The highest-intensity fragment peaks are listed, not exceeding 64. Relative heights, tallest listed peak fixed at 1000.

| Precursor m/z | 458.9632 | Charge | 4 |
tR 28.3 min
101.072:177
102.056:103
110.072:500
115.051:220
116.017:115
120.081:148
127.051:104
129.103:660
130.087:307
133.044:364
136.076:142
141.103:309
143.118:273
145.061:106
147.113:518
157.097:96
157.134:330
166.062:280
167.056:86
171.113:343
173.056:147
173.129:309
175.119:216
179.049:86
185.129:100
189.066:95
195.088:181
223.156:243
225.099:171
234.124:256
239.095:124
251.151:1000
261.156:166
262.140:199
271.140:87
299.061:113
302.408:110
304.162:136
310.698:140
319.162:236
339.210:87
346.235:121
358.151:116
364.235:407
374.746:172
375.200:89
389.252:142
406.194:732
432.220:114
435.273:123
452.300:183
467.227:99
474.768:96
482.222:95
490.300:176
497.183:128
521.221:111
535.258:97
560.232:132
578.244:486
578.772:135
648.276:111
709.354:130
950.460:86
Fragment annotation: 110.072 H immonium; 129.103 y1-H2O; 130.087 y1-NH3; 133.044 C(cam) immonium; 147.113 y1; 195.088 y4-NH3^2+; 223.156 a2; 251.151 b2; 262.140 y2; 319.162 y3; 339.210 b5^2+; 364.235 b3; 406.194 y4; 435.273 b4; 474.768 b8^2+; 521.221 y5; 560.232 y6-H2O; 578.244 y6
Best match: LHLAK[GG]VGDC[Carbamidomethyl]M[Oxidation]GDSGDK (very high, 99%)
Theoretical neutral mass: 1831.8193 Da | Precursor error: +2.4 ppm | Share of listed intensity explained: 47% | Backbone bonds with an ion: 11 of 15 | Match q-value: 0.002 | Source protein: Sodium-dependent phosphate transporter 1 (SLC20A1, Q8WUM9) | Position in protein: 395-410 | Organism: Homo sapiens | Neutral mass: 1831.824 Da

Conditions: The sample originates from Homo sapiens. Conditions of this sample: strain: U2OS; material: cells; treatment: MG132 (proteasome inhibitor); dose: 10 µM; time: 4 h; medium: DMEM with 10% fetal bovine serum; extract: diGly (K-ε-GG) antibody enrichment; fraction: pool P2. Proteins were cut into peptides with trypsin. Instrument used: Q Exactive. Fragmentation used: HCD.